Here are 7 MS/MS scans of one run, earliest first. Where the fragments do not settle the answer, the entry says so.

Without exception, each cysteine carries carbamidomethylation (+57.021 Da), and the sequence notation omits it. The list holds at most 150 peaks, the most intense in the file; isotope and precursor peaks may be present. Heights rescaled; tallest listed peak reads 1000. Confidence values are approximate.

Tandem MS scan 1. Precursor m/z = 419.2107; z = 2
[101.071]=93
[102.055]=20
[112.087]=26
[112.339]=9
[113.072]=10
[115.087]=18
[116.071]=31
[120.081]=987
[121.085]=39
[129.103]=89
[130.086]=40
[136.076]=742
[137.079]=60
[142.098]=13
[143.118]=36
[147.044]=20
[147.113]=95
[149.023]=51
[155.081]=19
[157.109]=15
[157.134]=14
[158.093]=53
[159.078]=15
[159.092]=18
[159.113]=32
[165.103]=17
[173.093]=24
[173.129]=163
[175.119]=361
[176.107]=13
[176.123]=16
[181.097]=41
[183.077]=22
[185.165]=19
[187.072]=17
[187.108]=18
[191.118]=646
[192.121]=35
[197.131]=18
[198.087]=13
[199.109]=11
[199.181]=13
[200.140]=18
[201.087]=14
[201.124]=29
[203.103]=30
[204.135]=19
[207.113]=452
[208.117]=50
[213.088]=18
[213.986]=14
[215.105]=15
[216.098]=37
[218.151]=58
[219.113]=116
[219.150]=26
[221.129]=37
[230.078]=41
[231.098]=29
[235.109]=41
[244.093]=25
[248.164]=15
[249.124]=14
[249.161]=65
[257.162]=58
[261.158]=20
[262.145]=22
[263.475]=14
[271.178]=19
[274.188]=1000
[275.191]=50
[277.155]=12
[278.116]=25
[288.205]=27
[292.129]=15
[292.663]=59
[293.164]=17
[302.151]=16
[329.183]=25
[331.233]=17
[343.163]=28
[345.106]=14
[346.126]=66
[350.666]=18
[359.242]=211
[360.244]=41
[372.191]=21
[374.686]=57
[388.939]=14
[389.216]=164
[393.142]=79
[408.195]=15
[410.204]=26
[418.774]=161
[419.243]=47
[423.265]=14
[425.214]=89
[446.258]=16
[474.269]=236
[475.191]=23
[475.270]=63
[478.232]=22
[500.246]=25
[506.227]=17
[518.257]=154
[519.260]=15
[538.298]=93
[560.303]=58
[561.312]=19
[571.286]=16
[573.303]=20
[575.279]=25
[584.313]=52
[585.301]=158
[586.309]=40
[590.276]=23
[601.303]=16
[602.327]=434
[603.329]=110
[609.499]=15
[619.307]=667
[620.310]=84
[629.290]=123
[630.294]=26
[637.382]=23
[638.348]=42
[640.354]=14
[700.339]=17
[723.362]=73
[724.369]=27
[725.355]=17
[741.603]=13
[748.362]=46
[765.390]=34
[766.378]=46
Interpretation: AFTEN(+0.98)VR
Assignment confidence: confident
Formula: C36H56N10O13; Calculated mass: 836.4028 Da; Error: +4.8 ppm; Explained intensity: 47%; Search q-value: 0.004
Matched peaks:
102.055 → immonium E
112.087 → immonium R-NH3
120.081 → immonium F
121.085 → immonium F isotope
157.109 → y(1)-H2O
158.093 → y(1)-NH3
175.119 → y(1)
176.123 → y(1) isotope
187.108 → internal-N(+0.98)V-CO
191.118 → a(2)
192.121 → a(2) isotope
203.103 → internal-TE-CO
213.088 → internal-TE-H2O
215.105 → internal-N(+0.98)V
219.113 → b(2)
221.129 → internal-FT-CO
231.098 → internal-TE
249.124 → internal-FT
257.162 → y(2)-NH3
274.188 → y(2)
275.191 → y(2) isotope
302.151 → b(3)-H2O
346.126 → internal-TEN(+0.98)
372.191 → y(3)-NH3
374.686 → y(6)-H2O^2
389.216 → y(3)
410.204 → prec-H2O^2
500.246 → y(4)-H2O
518.257 → y(4)
519.260 → y(4) isotope
619.307 → y(5)
620.310 → y(5) isotope
748.362 → y(6)-H2O
766.378 → y(6)

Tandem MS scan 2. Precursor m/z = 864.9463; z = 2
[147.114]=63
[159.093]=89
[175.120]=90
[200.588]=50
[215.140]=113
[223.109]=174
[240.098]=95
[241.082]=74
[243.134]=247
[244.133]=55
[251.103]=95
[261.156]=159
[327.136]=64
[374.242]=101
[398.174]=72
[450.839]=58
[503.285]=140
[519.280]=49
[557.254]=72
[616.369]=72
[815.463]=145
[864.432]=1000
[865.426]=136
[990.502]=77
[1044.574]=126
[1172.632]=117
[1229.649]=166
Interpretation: no peptide assigned

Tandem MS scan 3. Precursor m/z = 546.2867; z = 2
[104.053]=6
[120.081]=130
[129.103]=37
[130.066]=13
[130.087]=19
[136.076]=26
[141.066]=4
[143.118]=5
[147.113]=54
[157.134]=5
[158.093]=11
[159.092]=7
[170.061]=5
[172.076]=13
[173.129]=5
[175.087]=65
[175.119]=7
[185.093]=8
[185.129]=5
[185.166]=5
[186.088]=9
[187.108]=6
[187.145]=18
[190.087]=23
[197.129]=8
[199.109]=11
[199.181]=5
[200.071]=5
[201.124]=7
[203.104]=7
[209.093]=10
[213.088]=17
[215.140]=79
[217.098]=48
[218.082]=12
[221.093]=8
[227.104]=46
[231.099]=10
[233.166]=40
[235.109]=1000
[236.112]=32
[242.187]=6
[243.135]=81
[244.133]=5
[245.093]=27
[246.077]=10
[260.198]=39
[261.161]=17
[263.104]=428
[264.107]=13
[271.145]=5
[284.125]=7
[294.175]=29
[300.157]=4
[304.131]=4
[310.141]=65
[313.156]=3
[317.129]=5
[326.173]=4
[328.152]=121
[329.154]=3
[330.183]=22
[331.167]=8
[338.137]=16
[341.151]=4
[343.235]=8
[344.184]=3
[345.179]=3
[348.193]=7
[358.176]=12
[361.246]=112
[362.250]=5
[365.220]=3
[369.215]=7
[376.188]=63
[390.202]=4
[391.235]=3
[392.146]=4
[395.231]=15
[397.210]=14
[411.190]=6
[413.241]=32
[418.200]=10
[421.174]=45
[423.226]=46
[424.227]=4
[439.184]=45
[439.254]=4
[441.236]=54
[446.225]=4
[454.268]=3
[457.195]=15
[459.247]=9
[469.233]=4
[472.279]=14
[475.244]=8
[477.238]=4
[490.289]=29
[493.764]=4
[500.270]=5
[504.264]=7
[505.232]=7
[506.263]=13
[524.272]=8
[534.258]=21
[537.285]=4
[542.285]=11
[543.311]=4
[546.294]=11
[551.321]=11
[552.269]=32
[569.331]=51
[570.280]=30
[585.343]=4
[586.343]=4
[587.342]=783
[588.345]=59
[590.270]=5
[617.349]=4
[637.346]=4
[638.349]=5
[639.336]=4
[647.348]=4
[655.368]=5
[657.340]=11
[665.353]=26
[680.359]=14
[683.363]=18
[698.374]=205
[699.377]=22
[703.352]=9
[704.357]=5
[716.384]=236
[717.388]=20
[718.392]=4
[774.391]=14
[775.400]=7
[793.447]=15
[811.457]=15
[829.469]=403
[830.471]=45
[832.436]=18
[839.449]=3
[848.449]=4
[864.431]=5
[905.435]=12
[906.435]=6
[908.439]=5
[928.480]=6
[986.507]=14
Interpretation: none found

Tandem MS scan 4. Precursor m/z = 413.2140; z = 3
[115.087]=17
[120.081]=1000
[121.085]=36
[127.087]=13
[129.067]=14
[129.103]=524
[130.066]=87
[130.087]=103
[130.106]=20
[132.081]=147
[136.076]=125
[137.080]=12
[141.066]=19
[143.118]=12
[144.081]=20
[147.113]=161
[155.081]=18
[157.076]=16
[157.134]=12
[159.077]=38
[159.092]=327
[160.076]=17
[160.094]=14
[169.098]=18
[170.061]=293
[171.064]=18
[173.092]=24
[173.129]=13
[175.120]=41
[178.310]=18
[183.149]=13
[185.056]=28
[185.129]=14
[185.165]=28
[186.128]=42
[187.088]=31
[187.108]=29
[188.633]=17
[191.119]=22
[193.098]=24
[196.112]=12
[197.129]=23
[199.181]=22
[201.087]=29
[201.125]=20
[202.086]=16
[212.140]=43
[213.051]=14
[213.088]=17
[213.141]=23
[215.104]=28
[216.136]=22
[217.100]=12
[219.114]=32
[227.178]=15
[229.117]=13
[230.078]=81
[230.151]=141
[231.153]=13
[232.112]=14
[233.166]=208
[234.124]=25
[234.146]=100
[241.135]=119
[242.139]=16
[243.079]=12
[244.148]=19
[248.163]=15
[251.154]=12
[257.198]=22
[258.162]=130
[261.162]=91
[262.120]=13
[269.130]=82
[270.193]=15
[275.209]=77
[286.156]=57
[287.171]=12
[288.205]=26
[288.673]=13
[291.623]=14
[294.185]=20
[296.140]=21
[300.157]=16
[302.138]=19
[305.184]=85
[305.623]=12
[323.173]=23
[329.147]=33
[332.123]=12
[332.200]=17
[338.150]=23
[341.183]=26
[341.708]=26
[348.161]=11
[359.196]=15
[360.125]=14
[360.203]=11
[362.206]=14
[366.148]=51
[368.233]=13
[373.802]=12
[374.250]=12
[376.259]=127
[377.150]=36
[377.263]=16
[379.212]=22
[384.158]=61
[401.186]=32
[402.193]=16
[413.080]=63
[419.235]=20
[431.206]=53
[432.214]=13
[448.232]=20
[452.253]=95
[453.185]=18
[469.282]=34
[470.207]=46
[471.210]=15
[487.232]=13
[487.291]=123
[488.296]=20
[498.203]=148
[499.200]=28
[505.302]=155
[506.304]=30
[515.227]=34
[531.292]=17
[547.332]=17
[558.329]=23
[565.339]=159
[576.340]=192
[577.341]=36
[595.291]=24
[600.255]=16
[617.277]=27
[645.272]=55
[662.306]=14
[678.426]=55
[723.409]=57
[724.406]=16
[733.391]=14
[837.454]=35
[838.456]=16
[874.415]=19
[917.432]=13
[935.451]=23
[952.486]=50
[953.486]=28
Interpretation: unassigned

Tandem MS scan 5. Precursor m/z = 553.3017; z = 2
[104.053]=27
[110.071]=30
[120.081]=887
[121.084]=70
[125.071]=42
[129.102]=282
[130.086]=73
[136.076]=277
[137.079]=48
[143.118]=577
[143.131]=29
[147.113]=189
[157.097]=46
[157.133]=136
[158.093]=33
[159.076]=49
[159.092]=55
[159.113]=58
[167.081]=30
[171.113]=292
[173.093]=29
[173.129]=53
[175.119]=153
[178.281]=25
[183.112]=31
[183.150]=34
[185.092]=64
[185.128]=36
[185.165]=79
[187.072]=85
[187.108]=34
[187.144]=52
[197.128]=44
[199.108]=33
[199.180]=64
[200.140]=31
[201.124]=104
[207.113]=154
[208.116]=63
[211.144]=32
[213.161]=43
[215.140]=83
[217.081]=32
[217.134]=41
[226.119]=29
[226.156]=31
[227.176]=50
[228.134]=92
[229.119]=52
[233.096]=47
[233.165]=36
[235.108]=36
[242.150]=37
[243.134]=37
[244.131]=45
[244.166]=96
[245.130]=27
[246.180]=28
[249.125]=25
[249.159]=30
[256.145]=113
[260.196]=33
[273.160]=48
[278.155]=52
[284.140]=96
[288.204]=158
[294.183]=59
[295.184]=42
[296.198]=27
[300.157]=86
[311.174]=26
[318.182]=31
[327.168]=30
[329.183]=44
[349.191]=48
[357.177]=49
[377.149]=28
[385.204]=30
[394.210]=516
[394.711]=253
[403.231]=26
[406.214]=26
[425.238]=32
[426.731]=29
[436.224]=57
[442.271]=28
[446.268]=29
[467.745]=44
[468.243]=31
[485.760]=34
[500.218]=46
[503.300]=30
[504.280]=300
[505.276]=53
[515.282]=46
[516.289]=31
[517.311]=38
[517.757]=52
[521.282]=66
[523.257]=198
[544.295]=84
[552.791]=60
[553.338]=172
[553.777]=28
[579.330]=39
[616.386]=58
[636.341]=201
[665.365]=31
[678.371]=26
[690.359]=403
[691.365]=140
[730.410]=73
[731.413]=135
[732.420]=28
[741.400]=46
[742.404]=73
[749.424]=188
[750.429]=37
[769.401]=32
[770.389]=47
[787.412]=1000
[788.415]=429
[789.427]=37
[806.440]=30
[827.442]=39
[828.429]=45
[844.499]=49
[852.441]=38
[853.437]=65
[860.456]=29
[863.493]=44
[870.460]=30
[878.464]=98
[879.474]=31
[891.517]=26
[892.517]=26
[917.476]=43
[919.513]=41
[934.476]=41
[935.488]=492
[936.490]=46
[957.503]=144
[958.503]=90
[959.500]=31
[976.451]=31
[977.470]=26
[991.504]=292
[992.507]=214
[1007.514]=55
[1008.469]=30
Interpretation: no reliable match

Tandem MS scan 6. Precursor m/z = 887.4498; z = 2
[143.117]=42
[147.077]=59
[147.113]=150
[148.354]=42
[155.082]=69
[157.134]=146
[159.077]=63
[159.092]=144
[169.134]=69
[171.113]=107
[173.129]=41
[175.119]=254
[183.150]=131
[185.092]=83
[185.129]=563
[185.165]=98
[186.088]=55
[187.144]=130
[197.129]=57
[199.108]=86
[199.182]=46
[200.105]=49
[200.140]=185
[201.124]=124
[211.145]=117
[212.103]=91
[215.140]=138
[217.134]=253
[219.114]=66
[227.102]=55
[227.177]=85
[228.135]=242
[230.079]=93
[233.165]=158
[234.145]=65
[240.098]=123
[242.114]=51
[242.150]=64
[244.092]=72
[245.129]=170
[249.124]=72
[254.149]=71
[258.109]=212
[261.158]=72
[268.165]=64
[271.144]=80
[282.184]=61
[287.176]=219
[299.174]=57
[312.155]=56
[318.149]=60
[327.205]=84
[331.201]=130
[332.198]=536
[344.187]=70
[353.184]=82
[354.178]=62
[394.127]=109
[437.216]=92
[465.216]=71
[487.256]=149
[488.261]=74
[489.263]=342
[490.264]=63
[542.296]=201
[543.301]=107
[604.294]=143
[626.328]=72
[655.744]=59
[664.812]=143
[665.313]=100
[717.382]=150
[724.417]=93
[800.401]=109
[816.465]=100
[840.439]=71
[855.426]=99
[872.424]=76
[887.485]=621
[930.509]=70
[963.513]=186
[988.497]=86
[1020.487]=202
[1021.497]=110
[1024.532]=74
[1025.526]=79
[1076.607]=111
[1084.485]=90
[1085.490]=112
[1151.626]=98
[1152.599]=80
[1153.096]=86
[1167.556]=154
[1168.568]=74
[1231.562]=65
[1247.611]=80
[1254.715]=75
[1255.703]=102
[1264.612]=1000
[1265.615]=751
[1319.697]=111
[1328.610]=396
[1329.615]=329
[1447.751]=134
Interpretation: IAFLPFGYM(+15.99)IDQWR selected as M+1
Assignment confidence: confident
Formula: C86H121N19O20S; Calculated mass: 1771.8756 Da; Explained intensity: 41%; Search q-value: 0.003
Matched peaks:
157.134 → a(2)
159.092 → immonium W
175.119 → y(1)
185.129 → b(2)
332.198 → b(3)
465.216 → internal-PFGY
489.263 → y(3)
490.264 → y(3) isotope
604.294 → y(4)
664.812 → y(10)^2
665.313 → y(10)^2 isotope
717.382 → y(5)
1020.487 → y(8)-CH4SO
1021.497 → y(8)-CH4SO isotope
1084.485 → y(8)
1085.490 → y(8) isotope
1167.556 → y(9)-CH4SO
1168.568 → y(9)-CH4SO isotope
1231.562 → y(9)
1264.612 → y(10)-CH4SO
1265.615 → y(10)-CH4SO isotope
1328.610 → y(10)
1329.615 → y(10) isotope

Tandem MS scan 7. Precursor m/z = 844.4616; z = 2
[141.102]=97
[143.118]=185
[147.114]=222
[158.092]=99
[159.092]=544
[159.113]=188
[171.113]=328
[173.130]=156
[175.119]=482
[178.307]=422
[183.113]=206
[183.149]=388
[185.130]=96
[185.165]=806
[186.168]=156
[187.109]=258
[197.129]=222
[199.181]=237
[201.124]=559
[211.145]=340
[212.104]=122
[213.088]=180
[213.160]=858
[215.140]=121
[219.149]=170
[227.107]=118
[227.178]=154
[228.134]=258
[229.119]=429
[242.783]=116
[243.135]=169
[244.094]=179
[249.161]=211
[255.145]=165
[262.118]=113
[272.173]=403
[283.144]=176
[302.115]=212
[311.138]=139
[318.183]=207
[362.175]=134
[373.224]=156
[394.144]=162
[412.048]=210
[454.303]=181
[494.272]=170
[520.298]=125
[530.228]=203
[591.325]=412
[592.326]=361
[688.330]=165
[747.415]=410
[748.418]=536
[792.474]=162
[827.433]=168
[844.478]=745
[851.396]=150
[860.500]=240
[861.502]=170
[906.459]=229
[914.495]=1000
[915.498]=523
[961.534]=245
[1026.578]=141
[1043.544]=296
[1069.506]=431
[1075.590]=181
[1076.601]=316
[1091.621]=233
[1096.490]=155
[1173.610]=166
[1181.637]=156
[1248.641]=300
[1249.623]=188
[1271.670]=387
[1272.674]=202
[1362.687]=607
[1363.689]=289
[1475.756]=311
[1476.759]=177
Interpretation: LVLN(+0.98)GDNTLGVAFTPR
Assignment confidence: fairly confident
Formula: C75H122N20O24; Calculated mass: 1686.8941 Da; Error: +8.6 ppm; Explained intensity: 31%
Matched peaks:
158.092 → y(1)-NH3
175.119 → y(1)
185.165 → a(2)
186.168 → a(2) isotope
213.160 → b(2)
228.134 → internal-GVA
255.145 → y(2)-NH3
272.173 → y(2)
318.183 → internal-VAF
373.224 → y(3)
591.325 → y(5)
747.415 → y(7)
860.500 → y(8)
861.502 → y(8) isotope
961.534 → y(9)
1075.590 → y(10)
1173.610 → y(11)-NH3
1362.687 → y(13)
1363.689 → y(13) isotope
1475.756 → y(14)
1476.759 → y(14) isotope

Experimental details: The proteins had been digested by trypsin. Source instrument: Orbitrap Fusion Lumos.